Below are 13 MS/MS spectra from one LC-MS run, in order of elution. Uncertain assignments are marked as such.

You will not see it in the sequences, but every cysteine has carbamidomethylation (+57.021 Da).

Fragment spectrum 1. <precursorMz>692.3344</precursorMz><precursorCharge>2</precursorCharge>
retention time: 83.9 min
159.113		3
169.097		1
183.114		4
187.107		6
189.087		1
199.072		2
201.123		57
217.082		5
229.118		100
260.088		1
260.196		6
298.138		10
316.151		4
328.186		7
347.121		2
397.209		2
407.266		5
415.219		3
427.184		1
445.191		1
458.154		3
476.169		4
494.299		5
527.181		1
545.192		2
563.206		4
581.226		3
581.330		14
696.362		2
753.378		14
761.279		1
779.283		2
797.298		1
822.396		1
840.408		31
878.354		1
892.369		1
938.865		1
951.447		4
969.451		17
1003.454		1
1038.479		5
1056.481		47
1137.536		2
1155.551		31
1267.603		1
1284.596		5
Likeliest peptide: VEVSESGDSSFIK [0.99]
Interpreted peaks:
159.113		3 VS-CO internal
169.097		1 VS-H2O internal
183.114		4 n/a
187.107		6 VS internal
189.087		1 SE-CO internal
199.072		2 SE-H2O internal
201.123		57 a2
217.082		5 SE internal
229.118		100 b2
260.088		1 SGD internal
260.196		6 y2
298.138		10 EVS-H2O internal
316.151		4 EVS internal
328.186		7 b3
347.121		2 SGDS internal
397.209		2 b4-H2O
407.266		5 y3
415.219		3 b4
427.184		1 n/a
445.191		1 EVSE internal
458.154		3 n/a
476.169		4 n/a
494.299		5 y4
527.181		1 n/a
545.192		2 n/a
563.206		4 n/a
581.226		3 n/a
581.330		14 y5
696.362		2 y6
753.378		14 y7
761.279		1 n/a
779.283		2 n/a
797.298		1 n/a
822.396		1 y8-H2O
840.408		31 y8
878.354		1 n/a
892.369		1 n/a
938.865		1 n/a
951.447		4 y9-H2O
969.451		17 y9
1003.454		1 n/a
1038.479		5 y10-H2O
1056.481		47 y10
1137.536		2 y11-H2O
1155.551		31 y11
1267.603		1 n/a
1284.596		5 y12

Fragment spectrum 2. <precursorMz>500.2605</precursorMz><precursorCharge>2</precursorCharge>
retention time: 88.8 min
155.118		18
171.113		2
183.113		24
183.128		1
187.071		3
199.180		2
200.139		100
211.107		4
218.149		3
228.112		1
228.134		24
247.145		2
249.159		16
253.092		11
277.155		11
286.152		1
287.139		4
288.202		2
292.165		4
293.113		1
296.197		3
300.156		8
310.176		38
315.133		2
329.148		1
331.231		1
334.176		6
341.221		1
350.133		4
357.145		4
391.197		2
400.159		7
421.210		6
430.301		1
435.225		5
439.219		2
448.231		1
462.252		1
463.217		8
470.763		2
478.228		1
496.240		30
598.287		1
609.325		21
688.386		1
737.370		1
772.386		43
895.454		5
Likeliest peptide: NIYLGEYK [0.99]
Interpreted peaks:
155.118		18 n/a
171.113		2 LG internal
183.113		24 n/a
183.128		1 n/a
187.071		3 GE internal
199.180		2 n/a
200.139		100 a2
211.107		4 b2-NH3
218.149		3 n/a
228.112		1 n/a
228.134		24 b2
247.145		2 n/a
249.159		16 IY-CO internal
253.092		11 n/a
277.155		11 IY internal
286.152		1 n/a
287.139		4 n/a
288.202		2 n/a
292.165		4 y2-H2O
293.113		1 EY internal
296.197		3 n/a
300.156		8 LGE internal
310.176		38 y2
315.133		2 n/a
329.148		1 n/a
331.231		1 n/a
334.176		6 YLG internal
341.221		1 n/a
350.133		4 GEY internal
357.145		4 n/a
391.197		2 b3
400.159		7 n/a
421.210		6 y3-H2O
430.301		1 n/a
435.225		5 n/a
439.219		2 y3
448.231		1 n/a
462.252		1 n/a
463.217		8 YLGE internal
470.763		2 n/a
478.228		1 y4-H2O
496.240		30 y4
598.287		1 n/a
609.325		21 y5
688.386		1 n/a
737.370		1 n/a
772.386		43 y6
895.454		5 n/a

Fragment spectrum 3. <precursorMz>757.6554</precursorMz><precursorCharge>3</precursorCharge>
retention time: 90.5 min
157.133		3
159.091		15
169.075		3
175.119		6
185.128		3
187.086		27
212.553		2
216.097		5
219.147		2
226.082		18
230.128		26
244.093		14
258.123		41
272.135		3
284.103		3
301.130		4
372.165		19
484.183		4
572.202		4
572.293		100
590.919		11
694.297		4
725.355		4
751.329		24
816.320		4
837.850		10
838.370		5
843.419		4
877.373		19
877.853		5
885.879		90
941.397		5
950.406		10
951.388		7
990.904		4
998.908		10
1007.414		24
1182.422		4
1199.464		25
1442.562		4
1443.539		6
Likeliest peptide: AWNEPGDNSNNNDRDPWGGR [0.90]
Interpreted peaks:
157.133		3 n/a
159.091		15 imm. W
169.075		3 n/a
175.119		6 y1
185.128		3 n/a
187.086		27 n/a
212.553		2 n/a
216.097		5 NE-CO internal
219.147		2 n/a
226.082		18 NE-H2O internal
230.128		26 a2
244.093		14 NE internal
258.123		41 b2
272.135		3 y3-NH3
284.103		3 n/a
301.130		4 WN internal
372.165		19 b3
484.183		4 b4-NH3
572.202		4 n/a
572.293		100 y5
590.919		11 n/a
694.297		4 n/a
725.355		4 n/a
751.329		24 y13 2+
816.320		4 n/a
837.850		10 n/a
838.370		5 n/a
843.419		4 y7
877.373		19 y16-NH3 2+
877.853		5 n/a
885.879		90 y16 2+
941.397		5 y17-H2O 2+
950.406		10 y17 2+
951.388		7 n/a
990.904		4 n/a
998.908		10 y18-NH3 2+
1007.414		24 y18 2+
1182.422		4 n/a
1199.464		25 b11
1442.562		4 n/a
1443.539		6 n/a

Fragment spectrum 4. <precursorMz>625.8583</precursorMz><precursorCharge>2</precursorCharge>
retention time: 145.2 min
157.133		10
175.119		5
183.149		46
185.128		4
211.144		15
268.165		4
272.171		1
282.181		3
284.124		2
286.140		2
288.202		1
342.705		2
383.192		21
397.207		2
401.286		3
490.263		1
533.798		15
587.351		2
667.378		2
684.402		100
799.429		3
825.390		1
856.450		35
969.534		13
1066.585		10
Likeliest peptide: ALPIGDPGELLR [0.99]
Interpreted peaks:
157.133		10 a2
175.119		5 y1
183.149		46 LP-CO internal
185.128		4 b2
211.144		15 LP internal
268.165		4 PIG internal
272.171		1 n/a
282.181		3 b3
284.124		2 PGE internal
286.140		2 IGD internal
288.202		1 y2
342.705		2 y6 2+
383.192		21 PIGD internal
397.207		2 PGEL internal
401.286		3 y3
490.263		1 n/a
533.798		15 y10 2+
587.351		2 y5
667.378		2 y6-NH3
684.402		100 y6
799.429		3 y7
825.390		1 n/a
856.450		35 y8
969.534		13 y9
1066.585		10 y10

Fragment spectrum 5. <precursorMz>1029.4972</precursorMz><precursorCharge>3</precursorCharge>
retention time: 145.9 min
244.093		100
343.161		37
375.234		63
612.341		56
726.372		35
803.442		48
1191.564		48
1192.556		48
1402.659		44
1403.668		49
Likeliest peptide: DQVLRPLGEQGQEAVGSMGDDTPM[+15.9949]AILSR [0.60]
Interpreted peaks:
244.093		100 b2
343.161		37 b3
375.234		63 y3
612.341		56 b5
726.372		35 n/a
803.442		48 y7
1191.564		48 y11
1192.556		48 n/a
1402.659		44 y14-CH4SO
1403.668		49 y14-CH4SO isotope

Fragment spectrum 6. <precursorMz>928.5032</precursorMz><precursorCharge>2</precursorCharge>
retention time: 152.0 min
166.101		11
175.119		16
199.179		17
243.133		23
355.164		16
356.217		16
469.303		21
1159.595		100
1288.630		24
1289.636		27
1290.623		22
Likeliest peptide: LLLEVEPEQSSETLLR [0.90]
Interpreted peaks:
166.101		11 n/a
175.119		16 y1
199.179		17 a2
243.133		23 LE internal
355.164		16 PEQ internal
356.217		16 LLE internal
469.303		21 b4
1159.595		100 y10
1288.630		24 y11
1289.636		27 y11 isotope
1290.623		22 n/a

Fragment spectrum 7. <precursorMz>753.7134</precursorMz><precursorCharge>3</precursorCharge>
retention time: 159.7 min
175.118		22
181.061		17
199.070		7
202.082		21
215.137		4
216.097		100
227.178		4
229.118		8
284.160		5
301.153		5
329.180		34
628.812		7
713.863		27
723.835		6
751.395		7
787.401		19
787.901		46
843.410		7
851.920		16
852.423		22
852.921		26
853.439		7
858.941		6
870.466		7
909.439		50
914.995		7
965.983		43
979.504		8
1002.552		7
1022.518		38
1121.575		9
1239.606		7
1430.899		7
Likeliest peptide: SQLLDEFGLAGEEPEEALRR [0.90]
Interpreted peaks:
175.118		22 y1
181.061		17 n/a
199.070		7 b2-NH3
202.082		21 n/a
215.137		4 n/a
216.097		100 b2
227.178		4 n/a
229.118		8 LD internal
284.160		5 n/a
301.153		5 n/a
329.180		34 b3
628.812		7 y11 2+
713.863		27 y13 2+
723.835		6 n/a
751.395		7 n/a
787.401		19 y14 2+
787.901		46 n/a
843.410		7 y15-NH3 2+
851.920		16 y15 2+
852.423		22 y15 2+ isotope
852.921		26 y15 2+ 2nd isotope
853.439		7 y7-NH3
858.941		6 n/a
870.466		7 y7
909.439		50 y16 2+
914.995		7 n/a
965.983		43 y17 2+
979.504		8 n/a
1002.552		7 n/a
1022.518		38 y18 2+
1121.575		9 n/a
1239.606		7 y11-NH3
1430.899		7 n/a

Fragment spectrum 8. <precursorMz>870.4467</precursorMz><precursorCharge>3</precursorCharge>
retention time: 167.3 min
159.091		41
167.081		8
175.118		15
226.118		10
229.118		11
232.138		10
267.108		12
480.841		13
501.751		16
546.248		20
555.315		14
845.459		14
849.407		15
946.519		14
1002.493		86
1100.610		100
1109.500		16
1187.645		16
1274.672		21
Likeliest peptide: HEPYPTPTWLISSPGTGGTLATLGR [0.90]
Interpreted peaks:
159.091		41 imm. W
167.081		8 n/a
175.118		15 y1
226.118		10 n/a
229.118		11 n/a
232.138		10 y2
267.108		12 b2
480.841		13 n/a
501.751		16 n/a
546.248		20 b9-H2O 2+
555.315		14 n/a
845.459		14 n/a
849.407		15 n/a
946.519		14 y10
1002.493		86 n/a
1100.610		100 y12
1109.500		16 b9
1187.645		16 y13
1274.672		21 y14

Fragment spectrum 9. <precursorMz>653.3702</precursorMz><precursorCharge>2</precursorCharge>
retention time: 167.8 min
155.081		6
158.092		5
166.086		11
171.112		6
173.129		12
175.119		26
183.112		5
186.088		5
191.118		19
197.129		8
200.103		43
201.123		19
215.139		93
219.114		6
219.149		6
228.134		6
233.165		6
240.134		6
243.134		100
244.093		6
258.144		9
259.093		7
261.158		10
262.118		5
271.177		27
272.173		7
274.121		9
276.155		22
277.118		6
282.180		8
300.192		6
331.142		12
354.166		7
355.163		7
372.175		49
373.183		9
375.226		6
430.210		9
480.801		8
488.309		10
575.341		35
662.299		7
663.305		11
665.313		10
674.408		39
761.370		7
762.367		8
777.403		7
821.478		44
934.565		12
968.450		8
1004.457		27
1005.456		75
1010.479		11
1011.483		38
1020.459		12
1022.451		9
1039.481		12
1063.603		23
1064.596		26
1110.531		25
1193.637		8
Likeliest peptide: LEELFVSLVEK [0.99]
Interpreted peaks:
155.081		6 n/a
158.092		5 n/a
166.086		11 n/a
171.112		6 n/a
173.129		12 SL-CO internal
175.119		26 n/a
183.112		5 SL-H2O internal
186.088		5 n/a
191.118		19 n/a
197.129		8 n/a
200.103		43 n/a
201.123		19 SL internal
215.139		93 a2
219.114		6 n/a
219.149		6 n/a
228.134		6 n/a
233.165		6 LF-CO internal
240.134		6 n/a
243.134		100 b2
244.093		6 n/a
258.144		9 y2-H2O
259.093		7 EE internal
261.158		10 LF internal
262.118		5 n/a
271.177		27 n/a
272.173		7 n/a
274.121		9 n/a
276.155		22 y2
277.118		6 n/a
282.180		8 VSL-H2O internal
300.192		6 VSL internal
331.142		12 n/a
354.166		7 b3-H2O
355.163		7 n/a
372.175		49 b3
373.183		9 n/a
375.226		6 y3
430.210		9 n/a
480.801		8 n/a
488.309		10 y4
575.341		35 y5
662.299		7 n/a
663.305		11 n/a
665.313		10 n/a
674.408		39 y6
761.370		7 n/a
762.367		8 n/a
777.403		7 n/a
821.478		44 y7
934.565		12 y8
968.450		8 n/a
1004.457		27 n/a
1005.456		75 n/a
1010.479		11 n/a
1011.483		38 n/a
1020.459		12 n/a
1022.451		9 n/a
1039.481		12 n/a
1063.603		23 y9
1064.596		26 n/a
1110.531		25 n/a
1193.637		8 n/a

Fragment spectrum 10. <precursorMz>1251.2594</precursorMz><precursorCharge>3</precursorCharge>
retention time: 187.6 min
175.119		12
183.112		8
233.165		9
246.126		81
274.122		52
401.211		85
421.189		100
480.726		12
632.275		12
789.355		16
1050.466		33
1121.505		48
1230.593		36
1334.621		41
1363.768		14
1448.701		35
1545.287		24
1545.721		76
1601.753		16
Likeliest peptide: CLFIEPEQYNPAGKDEWQVLNVANFECVPER [0.90]
Interpreted peaks:
175.119		12 y1
183.112		8 n/a
233.165		9 n/a
246.126		81 a2
274.122		52 b2
401.211		85 y3
421.189		100 b3
480.726		12 n/a
632.275		12 n/a
789.355		16 y6
1050.466		33 y8
1121.505		48 y9
1230.593		36 n/a
1334.621		41 y11
1363.768		14 n/a
1448.701		35 n/a
1545.287		24 n/a
1545.721		76 n/a
1601.753		16 n/a

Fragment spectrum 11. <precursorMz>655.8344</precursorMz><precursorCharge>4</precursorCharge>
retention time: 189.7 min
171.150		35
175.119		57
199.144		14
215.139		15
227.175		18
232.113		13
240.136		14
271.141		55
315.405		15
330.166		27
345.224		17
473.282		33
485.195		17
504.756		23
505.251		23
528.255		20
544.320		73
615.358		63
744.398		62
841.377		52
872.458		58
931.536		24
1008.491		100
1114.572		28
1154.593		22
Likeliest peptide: VVTENGIVYMMGLVNQQEAAQAVR [0.90]
Interpreted peaks:
171.150		35 a2
175.119		57 y1
199.144		14 b2
215.139		15 n/a
227.175		18 n/a
232.113		13 n/a
240.136		14 n/a
271.141		55 AAQ internal
315.405		15 n/a
330.166		27 VTE internal
345.224		17 y3
473.282		33 y4
485.195		17 n/a
504.756		23 n/a
505.251		23 n/a
528.255		20 n/a
544.320		73 y5
615.358		63 y6
744.398		62 y7
841.377		52 n/a
872.458		58 y8
931.536		24 n/a
1008.491		100 n/a
1114.572		28 n/a
1154.593		22 n/a

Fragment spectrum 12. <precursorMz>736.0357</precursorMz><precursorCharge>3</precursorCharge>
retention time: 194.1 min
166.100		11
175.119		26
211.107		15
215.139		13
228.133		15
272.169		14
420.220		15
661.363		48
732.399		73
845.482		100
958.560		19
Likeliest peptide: VQDSTDEITQMILALQSGTR [0.90]
Interpreted peaks:
166.100		11 n/a
175.119		26 y1
211.107		15 b2-NH3
215.139		13 IT internal
228.133		15 b2
272.169		14 n/a
420.220		15 y4
661.363		48 y6
732.399		73 y7
845.482		100 y8
958.560		19 y9

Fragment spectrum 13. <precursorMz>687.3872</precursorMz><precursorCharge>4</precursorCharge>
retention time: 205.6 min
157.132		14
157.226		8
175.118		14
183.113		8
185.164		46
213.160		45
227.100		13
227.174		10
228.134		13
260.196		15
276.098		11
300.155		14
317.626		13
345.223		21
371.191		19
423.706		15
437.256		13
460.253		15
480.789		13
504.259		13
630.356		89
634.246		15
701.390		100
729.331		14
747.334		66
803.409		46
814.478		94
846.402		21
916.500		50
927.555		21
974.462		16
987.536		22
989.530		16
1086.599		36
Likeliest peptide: IVATLGPASNSPEVLEQLILAGIDVAR [0.90]
Interpreted peaks:
157.132		14 n/a
157.226		8 n/a
175.118		14 y1
183.113		8 n/a
185.164		46 a2
213.160		45 b2
227.100		13 PE internal
227.174		10 LI internal
228.134		13 n/a
260.196		15 n/a
276.098		11 n/a
300.155		14 n/a
317.626		13 n/a
345.223		21 y3
371.191		19 LEQ internal
423.706		15 n/a
437.256		13 n/a
460.253		15 y4
480.789		13 n/a
504.259		13 n/a
630.356		89 y6
634.246		15 n/a
701.390		100 y7
729.331		14 n/a
747.334		66 n/a
803.409		46 n/a
814.478		94 y8
846.402		21 n/a
916.500		50 n/a
927.555		21 y9
974.462		16 n/a
987.536		22 n/a
989.530		16 n/a
1086.599		36 n/a

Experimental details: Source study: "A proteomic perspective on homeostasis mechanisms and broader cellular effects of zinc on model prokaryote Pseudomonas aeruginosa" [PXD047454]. The sample is from Pseudomonas aeruginosa PAO1. The sample: material: cells; medium: M9 minimal medium; time: 16 h (mid-log phase). The protein sample was treated with trypsin for digestion. Acquisition instrument: Q Exactive.